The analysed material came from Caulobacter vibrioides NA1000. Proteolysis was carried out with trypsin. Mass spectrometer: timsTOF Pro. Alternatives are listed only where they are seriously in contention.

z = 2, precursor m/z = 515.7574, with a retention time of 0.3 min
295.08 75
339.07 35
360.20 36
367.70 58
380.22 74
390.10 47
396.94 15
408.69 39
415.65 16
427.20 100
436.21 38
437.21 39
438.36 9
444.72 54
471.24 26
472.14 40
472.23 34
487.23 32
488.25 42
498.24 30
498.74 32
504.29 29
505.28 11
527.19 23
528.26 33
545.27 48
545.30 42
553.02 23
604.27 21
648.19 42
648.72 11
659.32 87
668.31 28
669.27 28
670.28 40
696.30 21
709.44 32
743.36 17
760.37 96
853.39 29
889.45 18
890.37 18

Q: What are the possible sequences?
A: AAQTNGQQGR [0.99]

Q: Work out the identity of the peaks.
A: y7 (760.37) | y6 (659.32) | y8^2 (444.72) | y5 (545.27) | y4 (488.25) | y8-17^2 (436.21) | y3 (360.20) | y5-17 (528.26) | y7-17 (743.36)